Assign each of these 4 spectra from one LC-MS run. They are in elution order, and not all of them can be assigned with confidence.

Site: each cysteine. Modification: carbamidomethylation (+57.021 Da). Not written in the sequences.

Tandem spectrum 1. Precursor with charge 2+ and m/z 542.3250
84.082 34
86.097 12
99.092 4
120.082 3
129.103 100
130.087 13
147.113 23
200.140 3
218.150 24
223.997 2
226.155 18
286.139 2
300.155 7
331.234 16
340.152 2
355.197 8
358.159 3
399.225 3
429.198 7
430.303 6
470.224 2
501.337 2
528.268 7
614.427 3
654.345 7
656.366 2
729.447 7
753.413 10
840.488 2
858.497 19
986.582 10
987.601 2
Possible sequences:
1. KPELDAKLVA 70%
Peak annotations: 84.082: K-NH3 immonium, 86.097: L/I immonium, 226.155: b2, 300.155: internal-LDA, 340.152: internal-ELD-H2O, 355.197: b3, 358.159: internal-ELD, 429.198: internal-ELDA, 430.303: y4, 501.337: y5, 654.345: b6, 729.447: y7, 840.488: y8-H2O, 858.497: y8

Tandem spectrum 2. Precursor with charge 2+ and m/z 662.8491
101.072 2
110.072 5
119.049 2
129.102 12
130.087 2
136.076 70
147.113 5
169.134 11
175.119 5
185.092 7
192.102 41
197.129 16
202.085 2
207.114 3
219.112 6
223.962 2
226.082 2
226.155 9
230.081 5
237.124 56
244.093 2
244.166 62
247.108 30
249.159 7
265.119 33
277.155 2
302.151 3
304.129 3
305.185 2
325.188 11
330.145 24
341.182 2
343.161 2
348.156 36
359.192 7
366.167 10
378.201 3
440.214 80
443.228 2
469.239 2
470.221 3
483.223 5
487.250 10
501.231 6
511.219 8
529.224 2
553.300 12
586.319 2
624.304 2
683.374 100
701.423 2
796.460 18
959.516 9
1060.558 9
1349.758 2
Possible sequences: unidentified

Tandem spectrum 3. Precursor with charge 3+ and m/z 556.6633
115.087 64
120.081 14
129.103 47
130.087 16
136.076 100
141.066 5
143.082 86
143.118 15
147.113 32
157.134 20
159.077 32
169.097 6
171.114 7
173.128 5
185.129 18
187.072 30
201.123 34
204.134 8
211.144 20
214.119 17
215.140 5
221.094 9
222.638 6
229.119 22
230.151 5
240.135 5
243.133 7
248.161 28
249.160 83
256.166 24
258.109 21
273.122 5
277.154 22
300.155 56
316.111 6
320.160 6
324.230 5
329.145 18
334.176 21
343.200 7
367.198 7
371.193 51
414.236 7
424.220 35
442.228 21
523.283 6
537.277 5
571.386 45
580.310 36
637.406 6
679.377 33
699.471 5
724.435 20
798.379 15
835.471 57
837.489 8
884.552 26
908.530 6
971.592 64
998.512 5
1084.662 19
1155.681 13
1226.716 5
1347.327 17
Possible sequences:
1. AAADLAAISGQKPLITK 99%
Peak annotations: 115.087: a2, 129.103: y1-H2O, 130.087: y1-NH3, 143.082: b2, 147.113: y1, 214.119: b3, 230.151: y2-H2O, 248.161: y2, 256.166: internal-LAA, 258.109: internal-AAD, 273.122: internal-SGQ, 300.155: internal-ADL, 324.230: internal-PLI, 329.145: b4, 343.200: internal-AAIS, 371.193: internal-AADL, 414.236: a5, 424.220: b5-H2O, 442.228: b5, 571.386: y5, 679.377: b8-H2O, 699.471: y6, 884.552: y8, 971.592: y9, 1084.662: y10

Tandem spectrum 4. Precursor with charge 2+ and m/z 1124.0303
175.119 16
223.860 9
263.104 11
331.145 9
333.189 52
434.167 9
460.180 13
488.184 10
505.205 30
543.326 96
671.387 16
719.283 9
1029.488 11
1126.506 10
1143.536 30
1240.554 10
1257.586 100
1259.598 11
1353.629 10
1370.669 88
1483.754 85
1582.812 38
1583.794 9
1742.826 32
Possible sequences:
1. FDGNACVILNNNS(+27.99)EQPIGTR 85%
Peak annotations: 175.119: y1, 263.104: b2, 331.145: internal-ACV, 333.189: y3, 434.167: b4, 488.184: b5-NH3, 505.205: b5, 543.326: y5, 671.387: y6, 1029.488: y9, 1126.506: y10-NH3, 1143.536: y10, 1240.554: y11-NH3, 1257.586: y11, 1353.629: y12-NH3, 1370.669: y12, 1483.754: y13, 1582.812: y14

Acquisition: Digestion protease: trypsin. Fragmentation method: HCD.